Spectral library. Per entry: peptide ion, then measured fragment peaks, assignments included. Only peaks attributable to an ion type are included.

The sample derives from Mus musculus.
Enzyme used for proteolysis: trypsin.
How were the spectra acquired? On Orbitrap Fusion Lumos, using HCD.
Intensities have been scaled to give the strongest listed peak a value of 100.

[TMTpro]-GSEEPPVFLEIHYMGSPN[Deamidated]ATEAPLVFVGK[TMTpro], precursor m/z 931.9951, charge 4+
[120.081] 12 <imm(F)>
[310.213] 12 <internal-PLV>
[451.320] 21 <y1>
[508.342] 100 <y2>
[550.315] 11 <a3>
[607.413] 37 <y3>
[707.355] 54 <b4>
[754.480] 44 <y4>
[820.435] 14 <b12^2>
[901.968] 21 <b13^2>
[967.490] 16 <b14^2>
[1000.536] 23 <b7>
[1039.513] 31 <b16^2>
[1181.083] 15 <b19^2>
[1296.131] 17 <b21^2>
[1331.644] 21 <b22^2>
[1389.742] 11 <b10>
[1502.820] 11 <b11>
Match probability: 90%

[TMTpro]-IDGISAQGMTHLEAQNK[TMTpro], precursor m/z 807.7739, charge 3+
[110.071] 100 <imm(H)>
[211.119] 14 <internal-TH-CO>
[223.155] 9 <internal-HL-CO>
[239.114] 16 <internal-TH>
[251.150] 11 <internal-HL>
[290.117] 8 <internal-GMT>
[305.215] 37 <intact tag>
[352.198] 9 <internal-THL>
[362.182] 9 <internal-HLE-H2O>
[380.193] 7 <internal-HLE>
[390.304] 16 <a1>
[418.299] 34 <b1>
[451.320] 47 <y1>
[533.326] 60 <b2>
[565.363] 66 <y2>
[572.327] 16 <y7^2>
[590.348] 30 <b3>
[675.434] 21 <a4>
[676.390] 22 <y3-NH3>
[693.421] 36 <y3>
[699.364] 20 <b11-H2O^2>
[699.863] 23 <b11-H2O^2 iso1>
[703.432] 54 <b4>
[708.368] 36 <b11^2>
[764.460] 73 <y4>
[764.910] 23 <b12^2>
[772.460] 15 <b5-H2O>
[790.464] 35 <b5>
[802.105] 14 <p-NH3^3>
[829.431] 27 <b13^2>
[829.933] 49 <b13^2 iso1>
[843.493] 15 <b6-H2O>
[861.502] 33 <b6>
[864.949] 12 <b14^2>
[875.491] 14 <y5-H2O>
[876.481] 11 <y5-NH3>
[893.503] 76 <y5>
[989.560] 33 <b7>
[1006.586] 47 <y6>
[1046.582] 43 <b8>
[1143.644] 13 <y7>
[1149.622] 8 <a9>
[1177.621] 34 <b9>
[1244.700] 13 <y8>
[1260.662] 23 <b10-H2O>
[1278.670] 38 <b10>
Match probability: 99%

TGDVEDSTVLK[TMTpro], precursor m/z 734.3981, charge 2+
[159.077] 9 <b2>
[187.108] 10 <internal-DV-CO>
[215.102] 7 <internal-DV>
[229.119] 8 <internal-VE>
[256.093] 5 <b3-H2O>
[274.104] 87 <b3>
[305.215] 10 <intact tag>
[344.145] 8 <internal-DVE>
[345.178] 15 <a4>
[373.171] 11 <b4>
[401.166] 3 <internal-GDVE>
[451.320] 71 <y1>
[474.218] 4 <a5>
[484.203] 5 <b5-H2O>
[502.216] 6 <b5>
[564.405] 100 <y2>
[599.230] 4 <b6-H2O>
[617.241] 8 <b6>
[663.474] 36 <y3>
[764.521] 20 <y4>
[851.555] 21 <y5>
[966.580] 19 <y6>
[1077.614] 5 <y7-H2O>
[1095.619] 12 <y7>
Match probability: 99%

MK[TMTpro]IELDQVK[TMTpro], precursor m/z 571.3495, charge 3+
[101.071] 5 <imm(Q)>
[102.055] 6 <imm(E)>
[104.053] 5 <imm(M)>
[215.139] 10 <internal-IE-CO>
[225.123] 3 <internal-IE-H2O>
[229.119] 5 <internal-LD>
[243.134] 17 <internal-IE>
[244.093] 11 <internal-DQ>
[282.679] 3 <b2^2>
[305.215] 19 <intact tag>
[339.221] 3 <b3^2>
[357.177] 5 <internal-LDQ>
[403.742] 7 <b4^2>
[451.321] 100 <y1>
[536.357] 3 <a2>
[546.395] 6 <internal-K[TMTpro]I>
[547.323] 5 <b2-NH3>
[550.389] 45 <y2>
[564.351] 66 <b2>
[649.441] 4 <a3>
[660.439] 3 <y3-H2O>
[661.422] 17 <y3-NH3>
[675.438] 6 <internal-K[TMTpro]IE>
[677.436] 26 <b3>
[778.483] 3 <a4>
[793.476] 21 <y4>
[806.479] 25 <b4>
[906.562] 7 <y5>
[919.567] 3 <b5>
[1034.593] 6 <b6>
Match probability: 99%

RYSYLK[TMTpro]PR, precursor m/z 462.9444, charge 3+
[112.087] 36 <imm(R-NH3)>
[136.076] 30 <imm(Y)>
[157.109] 50 <y1-H2O>
[158.092] 30 <y1-NH3>
[175.119] 96 <y1>
[255.145] 100 <y2-NH3>
[272.172] 57 <y2>
[303.146] 22 <b2-NH3>
[305.215] 69 <intact tag>
[457.270] 47 <p-NH3^3>
[534.329] 22 <y6^2>
[542.272] 26 <a4>
[558.330] 80 <b6^2>
[570.268] 52 <b4>
[655.358] 38 <a5>
[666.324] 19 <b5-NH3>
[683.352] 72 <b5>
Match probability: 99%